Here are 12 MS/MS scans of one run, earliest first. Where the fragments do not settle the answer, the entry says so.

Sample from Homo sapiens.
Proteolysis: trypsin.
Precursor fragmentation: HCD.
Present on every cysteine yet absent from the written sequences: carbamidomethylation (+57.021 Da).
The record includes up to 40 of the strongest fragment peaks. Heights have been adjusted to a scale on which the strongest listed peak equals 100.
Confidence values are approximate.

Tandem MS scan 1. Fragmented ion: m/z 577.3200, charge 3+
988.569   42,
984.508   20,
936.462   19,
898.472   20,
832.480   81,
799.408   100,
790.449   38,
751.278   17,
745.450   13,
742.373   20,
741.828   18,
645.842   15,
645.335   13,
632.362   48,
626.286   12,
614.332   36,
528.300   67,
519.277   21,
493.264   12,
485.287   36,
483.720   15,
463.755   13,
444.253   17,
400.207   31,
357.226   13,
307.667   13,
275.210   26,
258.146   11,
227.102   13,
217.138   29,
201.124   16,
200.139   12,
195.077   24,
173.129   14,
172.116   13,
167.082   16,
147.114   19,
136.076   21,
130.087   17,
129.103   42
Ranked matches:
#1 RVTQEQGVSLLEDKK (confidence 0.99)
Calculated mass: 1728.9370 Da; Mass error: +0.7 ppm; Bond coverage: 11 of 14; Precursor neutral mass: 1728.938 Da
Annotation: 129.103 = y1-H2O; 130.087 = y1-NH3; 147.114 = y1; 173.129 = internal-VT-CO; 201.124 = internal-VT; 275.210 = y2; 307.667 = b5²⁺; 357.226 = b3; 400.207 = b7²⁺; 485.287 = b4; 493.264 = b9²⁺; 519.277 = y4; 614.332 = b5; 632.362 = y5; 742.373 = b6; 745.450 = y6; 799.408 = b7; 832.480 = y7; 898.472 = b8; 988.569 = y9

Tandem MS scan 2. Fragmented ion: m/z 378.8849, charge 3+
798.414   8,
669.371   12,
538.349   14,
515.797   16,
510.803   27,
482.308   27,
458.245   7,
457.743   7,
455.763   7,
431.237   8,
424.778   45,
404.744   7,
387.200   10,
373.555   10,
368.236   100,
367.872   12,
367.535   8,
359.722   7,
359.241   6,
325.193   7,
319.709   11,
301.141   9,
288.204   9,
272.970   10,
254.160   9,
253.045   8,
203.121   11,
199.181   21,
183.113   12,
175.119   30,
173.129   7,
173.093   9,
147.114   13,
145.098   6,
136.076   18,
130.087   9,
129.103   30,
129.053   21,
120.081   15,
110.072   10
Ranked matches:
#1 NGDLPRPPLR (confidence 0.99)
Calculated mass: 1133.6305 Da; Mass error: +2.1 ppm; Bond coverage: 7 of 9; Precursor neutral mass: 1133.633 Da
Annotation: 175.119 = y1; 254.160 = internal-PR; 288.204 = y2; 319.709 = y5²⁺; 359.722 = y6-NH3²⁺; 368.236 = y6²⁺; 424.778 = y7²⁺; 482.308 = y4; 510.803 = y9²⁺

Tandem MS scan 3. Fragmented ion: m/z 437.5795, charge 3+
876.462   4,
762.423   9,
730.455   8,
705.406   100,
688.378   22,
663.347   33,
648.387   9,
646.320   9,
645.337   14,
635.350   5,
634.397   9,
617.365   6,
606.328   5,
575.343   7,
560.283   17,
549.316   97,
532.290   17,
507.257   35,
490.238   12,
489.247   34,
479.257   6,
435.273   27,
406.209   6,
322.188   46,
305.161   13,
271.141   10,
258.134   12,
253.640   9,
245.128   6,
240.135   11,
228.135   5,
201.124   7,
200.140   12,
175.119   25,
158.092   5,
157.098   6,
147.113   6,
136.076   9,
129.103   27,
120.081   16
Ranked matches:
#1 KYNTVGVNIFR (confidence 0.99)
Calculated mass: 1309.7143 Da; Mass error: +1.8 ppm; Bond coverage: 8 of 10; Precursor neutral mass: 1309.717 Da
Annotation: 120.081 = imm. F; 129.103 = internal-VG-CO; 136.076 = imm. Y; 157.098 = internal-VG; 158.092 = y1-NH3; 175.119 = y1; 200.140 = internal-NI-CO; 201.124 = internal-TV; 228.135 = internal-NI; 245.128 = b4-H2O²⁺; 271.141 = internal-GVN; 305.161 = y2-NH3; 322.188 = y2; 406.209 = b3; 435.273 = y3; 489.247 = b4-H2O; 507.257 = b4; 532.290 = y4-NH3; 549.316 = y4; 606.328 = b5; 635.350 = a6; 645.337 = b6-H2O; 646.320 = b6-NH3; 648.387 = y5; 663.347 = b6; 688.378 = y6-NH3; 705.406 = y6; 762.423 = b7; 876.462 = b8

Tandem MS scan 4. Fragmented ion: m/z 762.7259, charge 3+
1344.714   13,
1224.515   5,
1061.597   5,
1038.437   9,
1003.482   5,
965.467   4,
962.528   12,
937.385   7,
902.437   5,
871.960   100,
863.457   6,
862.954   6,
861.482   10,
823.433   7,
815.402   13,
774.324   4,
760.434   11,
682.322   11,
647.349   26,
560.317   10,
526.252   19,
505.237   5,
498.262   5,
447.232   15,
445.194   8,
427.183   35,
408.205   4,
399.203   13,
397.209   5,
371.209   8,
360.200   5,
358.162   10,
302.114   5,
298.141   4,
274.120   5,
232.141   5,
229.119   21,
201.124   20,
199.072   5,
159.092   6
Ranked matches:
#1 DLESVPPGFPAN(deam)VTTLSLSANR (confidence 0.99)
Calculated mass: 2285.1539 Da; Mass error: +0.8 ppm; Bond coverage: 14 of 21; Precursor neutral mass: 2285.156 Da
Annotation: 201.124 = a2; 229.119 = b2; 358.162 = b3; 360.200 = y3; 399.203 = internal-PPGF; 427.183 = b4-H2O; 445.194 = b4; 447.232 = y4; 526.252 = b5-H2O; 560.317 = y5; 647.349 = y6; 760.434 = y7; 823.433 = y16²⁺; 861.482 = y8; 862.954 = y17-H2O²⁺; 863.457 = y17-H2O²⁺+i; 871.960 = y17²⁺; 962.528 = y9; 1061.597 = y10; 1344.714 = y13

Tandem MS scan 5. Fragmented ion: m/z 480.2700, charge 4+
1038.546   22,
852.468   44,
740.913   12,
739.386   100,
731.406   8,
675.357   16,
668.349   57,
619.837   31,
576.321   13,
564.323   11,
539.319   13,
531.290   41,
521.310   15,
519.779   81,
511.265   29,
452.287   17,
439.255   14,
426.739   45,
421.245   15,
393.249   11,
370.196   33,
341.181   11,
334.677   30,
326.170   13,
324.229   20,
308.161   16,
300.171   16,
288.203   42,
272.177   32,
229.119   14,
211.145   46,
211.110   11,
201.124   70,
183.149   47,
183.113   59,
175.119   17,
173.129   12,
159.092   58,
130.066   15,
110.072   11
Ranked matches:
#1 EVPLLQSLWLAHNEIR (confidence 0.99)
Calculated mass: 1917.0472 Da; Mass error: +1.9 ppm; Bond coverage: 12 of 15; Precursor neutral mass: 1917.051 Da
Annotation: 110.072 = imm. H; 159.092 = imm. W; 175.119 = y1; 183.149 = internal-PL-CO; 201.124 = a2; 211.110 = b2-H2O; 211.145 = internal-PL; 229.119 = b2; 272.177 = internal-LW-CO; 288.203 = y2; 300.171 = internal-LW; 308.161 = b3-H2O; 324.229 = internal-PLL; 326.170 = b3; 334.677 = y5²⁺; 370.196 = y6²⁺; 421.245 = b4-H2O; 426.739 = y7²⁺; 439.255 = b4; 452.287 = internal-PLLQ; 511.265 = y8-NH3²⁺; 519.779 = y8²⁺; 531.290 = y4; 539.319 = internal-PLLQS; 576.321 = y9²⁺; 619.837 = y10²⁺; 668.349 = y5; 675.357 = y11-NH3²⁺; 731.406 = y12-H2O²⁺; 739.386 = y6; 852.468 = y7; 1038.546 = y8

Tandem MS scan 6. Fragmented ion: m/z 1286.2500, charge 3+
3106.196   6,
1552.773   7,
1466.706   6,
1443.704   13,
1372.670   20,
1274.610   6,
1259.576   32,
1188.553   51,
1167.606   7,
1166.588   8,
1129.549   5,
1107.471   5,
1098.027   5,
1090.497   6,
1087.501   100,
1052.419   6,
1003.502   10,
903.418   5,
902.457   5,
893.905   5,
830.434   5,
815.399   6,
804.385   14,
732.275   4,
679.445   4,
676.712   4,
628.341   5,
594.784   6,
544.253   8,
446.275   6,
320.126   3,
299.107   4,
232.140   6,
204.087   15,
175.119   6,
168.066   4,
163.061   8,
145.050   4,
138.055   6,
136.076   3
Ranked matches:
#1 LEEGTYSCLATN(deam)ELGSAESSVDVALATPGEGGEDTLGR (confidence 0.45)
#2 LEEGTYSCLATNELGSAESSVDVALATPGEGGEDTLGR at M+1 (confidence 0.15)
#3 none of these (confidence 0.40)
Precursor neutral mass: 3855.728 Da
Annotation (top candidate): 136.076 = imm. Y; 175.119 = y1; 232.140 = y2; 446.275 = y4; 544.253 = y11²⁺; 594.784 = y12²⁺; 804.385 = y8; 1087.501 = y11; 1188.553 = y12; 1259.576 = y13; 1372.670 = y14; 1443.704 = y15

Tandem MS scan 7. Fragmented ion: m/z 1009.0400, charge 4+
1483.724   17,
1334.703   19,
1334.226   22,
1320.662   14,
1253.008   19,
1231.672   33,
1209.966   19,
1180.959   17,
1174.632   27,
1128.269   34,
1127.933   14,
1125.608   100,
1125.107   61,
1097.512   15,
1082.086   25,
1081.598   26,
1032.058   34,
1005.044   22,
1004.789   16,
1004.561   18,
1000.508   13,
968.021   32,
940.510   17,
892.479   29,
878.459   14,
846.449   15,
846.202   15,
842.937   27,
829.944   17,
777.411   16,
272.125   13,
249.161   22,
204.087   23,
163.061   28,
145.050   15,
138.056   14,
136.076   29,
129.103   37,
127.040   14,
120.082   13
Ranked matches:
#1 IYKSDGIKGLYQGFNVSVQGIIIYRAAYFGIYDTAK at M+1 (confidence 0.90)
Calculated mass: 4031.1197 Da; Bond coverage: 9 of 35; Precursor neutral mass: 4032.131 Da (M+1 peak)
Annotation: 120.082 = imm. F; 129.103 = y1-H2O; 136.076 = imm. Y; 249.161 = a2; 777.411 = b7; 842.937 = b15²⁺; 892.479 = b16²⁺; 968.021 = y17²⁺; 1032.058 = y18²⁺; 1081.598 = y19²⁺; 1125.107 = y20²⁺; 1125.608 = b21-H2O²⁺; 1174.632 = y21²⁺; 1180.959 = y32³⁺; 1209.966 = y33³⁺; 1231.672 = y22²⁺

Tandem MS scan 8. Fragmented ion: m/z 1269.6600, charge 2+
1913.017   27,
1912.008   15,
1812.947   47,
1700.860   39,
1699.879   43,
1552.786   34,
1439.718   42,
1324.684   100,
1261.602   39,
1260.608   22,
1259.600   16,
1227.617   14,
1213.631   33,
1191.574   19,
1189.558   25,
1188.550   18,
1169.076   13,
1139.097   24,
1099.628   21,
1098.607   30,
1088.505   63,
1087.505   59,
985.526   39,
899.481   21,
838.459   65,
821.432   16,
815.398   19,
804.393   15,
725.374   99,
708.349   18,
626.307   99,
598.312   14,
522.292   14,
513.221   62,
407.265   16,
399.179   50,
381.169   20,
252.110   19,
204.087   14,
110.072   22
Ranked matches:
#1 NFHNLVLFIDPAQEYTLDFIK at M+1 (confidence 0.90)
Calculated mass: 2536.3002 Da; Bond coverage: 12 of 20; Precursor neutral mass: 2537.305 Da (M+1 peak)
Annotation: 110.072 = imm. H; 252.110 = internal-HN; 381.169 = b3-H2O; 399.179 = b3; 407.265 = y3; 513.221 = b4; 522.292 = y4; 598.312 = b10-H2O²⁺; 626.307 = b5; 708.349 = b6-NH3; 725.374 = b6; 821.432 = b7-NH3; 838.459 = b7; 899.481 = y7; 985.526 = b8; 1098.607 = b9; 1213.631 = b10; 1227.617 = y10; 1324.684 = y11; 1439.718 = y12; 1552.786 = y13; 1699.879 = y14; 1812.947 = y15; 1912.008 = y16; 1913.017 = y16+i

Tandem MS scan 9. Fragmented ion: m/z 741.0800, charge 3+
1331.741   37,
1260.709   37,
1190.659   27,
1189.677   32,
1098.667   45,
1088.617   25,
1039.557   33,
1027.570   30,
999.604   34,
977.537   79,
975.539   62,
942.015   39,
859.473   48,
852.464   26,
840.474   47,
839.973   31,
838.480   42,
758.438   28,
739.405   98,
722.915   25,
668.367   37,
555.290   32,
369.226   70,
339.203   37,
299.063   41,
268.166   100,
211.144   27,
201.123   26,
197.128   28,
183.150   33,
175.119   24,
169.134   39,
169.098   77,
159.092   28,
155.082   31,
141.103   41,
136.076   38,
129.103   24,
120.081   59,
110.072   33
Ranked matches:
#1 APVAGFYALAATLHVALGEPPR (confidence 0.99)
Calculated mass: 2220.2055 Da; Mass error: +5.7 ppm; Bond coverage: 16 of 21; Precursor neutral mass: 2220.218 Da
Annotation: 110.072 = imm. H; 120.081 = imm. F; 136.076 = imm. Y; 141.103 = a2; 169.098 = b2; 169.134 = internal-PV-CO; 175.119 = y1; 197.128 = internal-PV; 268.166 = b3; 339.203 = b4; 369.226 = y3; 555.290 = y5; 722.915 = y14²⁺; 739.405 = y7; 758.438 = y15²⁺; 838.480 = y8; 839.973 = y16²⁺; 840.474 = y16²⁺+i; 942.015 = y18²⁺; 975.539 = y9; 977.537 = y19²⁺; 1088.617 = y10; 1189.677 = y11; 1260.709 = y12; 1331.741 = y13

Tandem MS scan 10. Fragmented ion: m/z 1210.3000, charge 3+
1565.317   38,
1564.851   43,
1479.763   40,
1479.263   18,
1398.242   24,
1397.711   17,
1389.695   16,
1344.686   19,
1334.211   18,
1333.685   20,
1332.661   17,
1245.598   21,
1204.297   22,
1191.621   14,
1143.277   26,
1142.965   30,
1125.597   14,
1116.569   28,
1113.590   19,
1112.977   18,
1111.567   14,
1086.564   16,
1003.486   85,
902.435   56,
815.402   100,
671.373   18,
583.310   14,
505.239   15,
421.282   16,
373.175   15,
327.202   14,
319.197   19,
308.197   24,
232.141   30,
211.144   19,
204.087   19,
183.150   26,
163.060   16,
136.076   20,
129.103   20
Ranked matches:
#1 SDGIKGLYQGFNVSVQ(deam)GIIIYRAAYFGIYDTAK (confidence 0.50)
#2 SDGIKGLYQGFN(deam)VSVQGIIIYRAAYFGIYDTAK (confidence 0.05)
#3 none of these (confidence 0.45)
Precursor neutral mass: 3627.878 Da
Annotation (top candidate): 129.103 = y1-H2O; 136.076 = imm. Y; 319.197 = y3; 373.175 = b4; 671.373 = b7; 1116.569 = y20-H2O²⁺; 1125.597 = y20²⁺; 1204.297 = precursor-H2O³⁺; 1334.211 = y24²⁺; 1389.695 = y25-NH3²⁺; 1398.242 = y25²⁺; 1479.763 = y26²⁺

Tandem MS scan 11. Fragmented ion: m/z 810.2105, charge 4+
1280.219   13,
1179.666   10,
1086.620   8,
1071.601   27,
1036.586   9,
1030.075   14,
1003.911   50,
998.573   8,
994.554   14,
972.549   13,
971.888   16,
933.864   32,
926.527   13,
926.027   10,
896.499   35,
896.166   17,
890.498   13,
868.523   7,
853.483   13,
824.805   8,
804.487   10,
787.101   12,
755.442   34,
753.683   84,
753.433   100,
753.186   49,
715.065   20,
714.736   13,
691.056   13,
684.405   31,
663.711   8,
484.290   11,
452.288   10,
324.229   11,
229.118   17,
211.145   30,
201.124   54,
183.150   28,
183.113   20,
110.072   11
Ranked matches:
#1 EVPLLQSLWLAHNEIRTVAAGALASLSHLK (confidence 0.90)
Calculated mass: 3236.8034 Da; Mass error: +2.9 ppm; Bond coverage: 13 of 29; Precursor neutral mass: 3236.813 Da
Annotation: 110.072 = imm. H; 201.124 = a2; 229.118 = b2; 324.229 = internal-PLL; 452.288 = internal-PLLQ; 484.290 = y4; 684.405 = y6; 753.186 = y28⁴⁺; 753.433 = y28⁴⁺+i; 753.683 = y28⁴⁺+2i; 755.442 = y7; 804.487 = y16²⁺; 853.483 = y24³⁺; 868.523 = y8; 896.166 = y25³⁺; 896.499 = y25³⁺+i; 926.027 = y18²⁺; 926.527 = y18²⁺+i; 933.864 = y26³⁺; 994.554 = y19²⁺; 1003.911 = y28³⁺; 1030.075 = y20²⁺; 1086.620 = y21²⁺; 1179.666 = b10

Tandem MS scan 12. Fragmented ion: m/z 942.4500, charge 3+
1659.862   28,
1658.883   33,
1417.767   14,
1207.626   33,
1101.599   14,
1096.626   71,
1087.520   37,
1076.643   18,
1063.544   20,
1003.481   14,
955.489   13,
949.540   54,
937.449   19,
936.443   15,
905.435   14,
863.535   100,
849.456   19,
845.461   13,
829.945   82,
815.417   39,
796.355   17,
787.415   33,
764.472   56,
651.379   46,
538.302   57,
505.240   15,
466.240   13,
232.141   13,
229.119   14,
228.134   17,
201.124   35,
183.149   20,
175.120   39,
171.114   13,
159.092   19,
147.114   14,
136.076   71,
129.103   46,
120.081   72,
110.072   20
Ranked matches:
#1 GCYTVDN(deam)EVQPSGPEDNVVIIYLSR (confidence 0.45)
#2 GCYTVDNEVQ(deam)PSGPEDNVVIIYLSR (confidence 0.35)
#3 GCYTVDNEVQPSGPEDNVVIIYLSR at M+1 (confidence 0.05)
Precursor neutral mass: 2824.328 Da
Annotation (top candidate): 136.076 = imm. Y; 175.120 = y1; 201.124 = internal-TV; 228.134 = internal-VQ; 229.119 = internal-EV; 538.302 = y4; 651.379 = y5; 764.472 = y6; 829.945 = y15²⁺; 863.535 = y7; 936.443 = precursor-H2O³⁺; 1076.643 = y9; 1417.767 = y12; 1658.883 = y15